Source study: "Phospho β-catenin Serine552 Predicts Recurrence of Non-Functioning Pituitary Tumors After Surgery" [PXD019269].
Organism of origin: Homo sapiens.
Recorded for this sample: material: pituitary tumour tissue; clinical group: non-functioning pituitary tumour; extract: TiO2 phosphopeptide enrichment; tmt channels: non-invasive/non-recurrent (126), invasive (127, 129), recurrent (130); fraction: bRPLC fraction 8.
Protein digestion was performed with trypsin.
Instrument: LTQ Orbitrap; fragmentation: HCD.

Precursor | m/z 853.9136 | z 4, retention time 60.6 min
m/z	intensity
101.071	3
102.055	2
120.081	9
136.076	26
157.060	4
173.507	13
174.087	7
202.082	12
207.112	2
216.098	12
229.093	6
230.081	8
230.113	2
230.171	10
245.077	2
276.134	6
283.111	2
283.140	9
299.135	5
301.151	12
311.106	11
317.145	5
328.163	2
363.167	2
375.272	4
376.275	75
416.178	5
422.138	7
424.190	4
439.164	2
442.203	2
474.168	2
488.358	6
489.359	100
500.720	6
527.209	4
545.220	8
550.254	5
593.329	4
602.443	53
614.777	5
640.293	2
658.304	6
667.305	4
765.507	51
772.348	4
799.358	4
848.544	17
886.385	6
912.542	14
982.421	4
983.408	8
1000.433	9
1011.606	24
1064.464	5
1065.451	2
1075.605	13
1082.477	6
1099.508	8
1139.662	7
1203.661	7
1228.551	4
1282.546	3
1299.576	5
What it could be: {"NSVDELNNNVEAVSQTSSSSFQYM(ox)YLLK(tmt)": 0.99}
Formula: C144[13C]4H231N36[15N]O53S | Intensity explained: 88% | Backbone bonds with an ion: 18 of 27 | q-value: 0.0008 | Source protein: Fibrinogen beta chain (FGB, P02675) | Order not shown by the fragments: N1-S2, V13-F21
Peak annotations:
mz,ion
101.071,imm(Q)
102.055,imm(E)
120.081,imm(F)
136.076,imm(Y)
174.087,a2
202.082,b2
216.098,int SQ
229.093,int NN
230.113,int QT
230.171,whole tag
245.077,int DE
276.134,int FQ
283.111,int YM(ox)-CO
283.140,b3-H2O
299.135,int SQT-H2O
301.151,b3
311.106,int YM(ox)
317.145,int SQT
328.163,int NNV
363.167,int SFQ
376.275,y1
416.178,b4
424.190,int M(ox)YL
439.164,int QYM(ox)
442.203,int NNNV
474.168,int YM(ox)Y
489.359,y2
527.209,b5-H2O
545.220,b5
602.443,y3
640.293,b6-H2O
658.304,b6
765.507,y4
772.348,b7
848.544,y5-CH4SO
886.385,b8
912.542,y5
982.421,b9-H2O
983.408,b9-NH3
1000.433,b9
1011.606,y6-CH4SO
1075.605,y6
1082.477,b10-NH3
1099.508,b10
1139.662,y7-CH4SO
1203.661,y7
1228.551,b11
1282.546,b12-NH3
1299.576,b12